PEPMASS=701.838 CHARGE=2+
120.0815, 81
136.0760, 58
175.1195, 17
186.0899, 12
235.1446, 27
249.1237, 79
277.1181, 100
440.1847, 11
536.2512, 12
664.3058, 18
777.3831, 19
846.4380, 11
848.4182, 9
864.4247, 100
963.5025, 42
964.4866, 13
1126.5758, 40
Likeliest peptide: FEYVSLQTMER 99%
Formula: C62H95N15O20S
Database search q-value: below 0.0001
Protein's organism: Streptococcus pneumoniae
Stretches of unproven order: F1-E2, T8-E10
Ion assignments:
277.1181  b2
864.4247  y7
120.0815  immonium F
249.1237  a2
136.0760  immonium Y
963.5025  y8
1126.5758  y9
777.3831  y6
664.3058  y5
175.1195  y1
536.2512  y4
440.1847  b3

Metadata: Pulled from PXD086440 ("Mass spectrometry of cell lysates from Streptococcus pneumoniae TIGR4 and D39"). The study covers Streptococcus pneumoniae TIGR4 and Streptococcus pneumoniae D39. Recorded for this sample: strain: D39; genotype: wild type; material: cell lysate; extract: size-exclusion fractions 4-5, >10 kDa, SDS-PAGE band. The proteins underwent trypsin digestion. Data were collected on Q Exactive HF.